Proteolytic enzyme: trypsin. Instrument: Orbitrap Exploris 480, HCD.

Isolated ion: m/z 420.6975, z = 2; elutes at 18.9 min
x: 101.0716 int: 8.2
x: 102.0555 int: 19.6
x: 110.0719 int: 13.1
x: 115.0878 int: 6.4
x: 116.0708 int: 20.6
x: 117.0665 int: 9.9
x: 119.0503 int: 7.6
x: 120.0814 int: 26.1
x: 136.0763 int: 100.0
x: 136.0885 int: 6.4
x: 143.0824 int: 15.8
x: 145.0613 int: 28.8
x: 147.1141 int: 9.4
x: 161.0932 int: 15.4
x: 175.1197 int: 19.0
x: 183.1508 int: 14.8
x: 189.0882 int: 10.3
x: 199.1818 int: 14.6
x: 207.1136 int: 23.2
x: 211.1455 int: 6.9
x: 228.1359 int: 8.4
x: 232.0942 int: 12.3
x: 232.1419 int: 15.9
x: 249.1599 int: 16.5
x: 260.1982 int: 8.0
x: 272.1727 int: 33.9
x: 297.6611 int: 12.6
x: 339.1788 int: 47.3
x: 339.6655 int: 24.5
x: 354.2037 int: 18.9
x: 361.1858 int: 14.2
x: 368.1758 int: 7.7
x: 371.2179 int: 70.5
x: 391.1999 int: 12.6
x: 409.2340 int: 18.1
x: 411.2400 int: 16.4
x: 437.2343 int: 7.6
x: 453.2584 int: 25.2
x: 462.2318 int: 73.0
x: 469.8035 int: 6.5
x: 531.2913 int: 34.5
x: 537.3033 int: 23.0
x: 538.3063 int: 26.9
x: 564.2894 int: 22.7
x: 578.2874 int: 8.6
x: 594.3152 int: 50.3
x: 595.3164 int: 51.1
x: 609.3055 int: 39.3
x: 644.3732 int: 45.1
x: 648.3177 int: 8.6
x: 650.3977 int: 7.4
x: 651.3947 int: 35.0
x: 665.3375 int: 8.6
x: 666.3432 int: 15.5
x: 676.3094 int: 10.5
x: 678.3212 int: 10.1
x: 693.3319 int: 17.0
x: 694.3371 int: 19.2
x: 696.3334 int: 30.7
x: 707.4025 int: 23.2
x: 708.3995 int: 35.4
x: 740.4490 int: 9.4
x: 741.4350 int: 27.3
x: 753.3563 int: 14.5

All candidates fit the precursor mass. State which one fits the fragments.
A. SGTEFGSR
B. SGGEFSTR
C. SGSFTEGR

Answer C: SGSFTEGR.

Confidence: 0.99
Identified fragments:
imm E 102.0555
a2 117.0665
imm F 120.0814
b2 145.0613
y1 175.1197
b3 232.0942
y2 232.1419
y6-H2O^2 339.6655
y3 361.1858
y7-H2O^2 368.1758
y4 462.2318
y5 609.3055
y6-H2O 678.3212
y6 696.3334
y7 753.3563